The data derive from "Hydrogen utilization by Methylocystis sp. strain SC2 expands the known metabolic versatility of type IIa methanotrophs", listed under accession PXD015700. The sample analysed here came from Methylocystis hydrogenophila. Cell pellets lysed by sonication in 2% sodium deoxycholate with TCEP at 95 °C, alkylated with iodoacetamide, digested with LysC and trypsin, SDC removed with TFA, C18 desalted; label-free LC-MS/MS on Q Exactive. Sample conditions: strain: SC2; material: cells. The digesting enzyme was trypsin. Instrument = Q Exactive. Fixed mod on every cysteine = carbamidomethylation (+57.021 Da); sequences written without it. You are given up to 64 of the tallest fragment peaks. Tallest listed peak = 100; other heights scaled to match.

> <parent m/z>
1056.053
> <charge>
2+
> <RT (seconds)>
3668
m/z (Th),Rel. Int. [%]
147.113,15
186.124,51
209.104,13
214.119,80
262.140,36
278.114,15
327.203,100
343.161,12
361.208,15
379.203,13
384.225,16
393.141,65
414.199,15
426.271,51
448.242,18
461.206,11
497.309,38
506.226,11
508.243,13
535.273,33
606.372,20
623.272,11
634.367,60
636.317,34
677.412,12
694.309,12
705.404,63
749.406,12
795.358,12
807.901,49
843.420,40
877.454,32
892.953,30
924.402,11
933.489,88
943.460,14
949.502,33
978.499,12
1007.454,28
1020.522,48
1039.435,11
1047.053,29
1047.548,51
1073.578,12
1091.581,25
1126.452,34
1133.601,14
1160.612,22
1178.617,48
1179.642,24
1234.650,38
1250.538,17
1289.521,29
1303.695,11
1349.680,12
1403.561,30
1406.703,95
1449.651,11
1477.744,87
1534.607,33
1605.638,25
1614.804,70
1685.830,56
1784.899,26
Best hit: NVIVAHAGDTLSPSLTSSVDK
Confidence: confident, 99%
Other candidates: -
Modifications: none; Monoisotopic mass: 2110.0906 Da; Source protein: Bifunctional metallophosphatase/5'-nucleotidase (EHO51_04620, A0A3G8M278); Order not shown by the fragments: N1-V2, P13-S14
Peaks accounted for: {"327.203": "b3", "1406.703": "y14", "933.489": "y9", "1477.744": "y15", "214.119": "b2", "1614.804": "y16", "705.404": "b7", "634.367": "b6", "1685.830": "y17", "1047.548": "precursor-NH3²⁺", "426.271": "b4", "186.124": "a2", "807.901": "y16²⁺", "1020.522": "y10", "1178.617": "b12", "843.420": "y17²⁺", "497.309": "b5", "1234.650": "y12", "262.140": "y2", "636.317": "y6", "535.273": "y5", "949.502": "y19²⁺", "877.454": "b9", "892.953": "y18²⁺", "1047.053": "precursor-H2O²⁺", "1784.899": "y18", "1091.581": "b11", "1160.612": "b12-H2O", "606.372": "a6", "448.242": "y4", "361.208": "y3", "147.113": "y1", "1133.601": "y11", "209.104": "int(AH)", "1349.680": "y13", "677.412": "a7", "749.406": "y7", "1073.578": "b11-H2O", "978.499": "b10"}
Another precursor seems to contribute: YNDLAMNYSDETADEMTK, charge 2, m/z 1055.93; its peaks: b2 278.114, y3 379.203, b3 393.141, b4 506.226, y4 508.243, y5 623.272, y6 694.309, y7 795.358, y8 924.402, y10 1126.452, y11 1289.521, y12 1403.561, y13 1534.607, y14 1605.638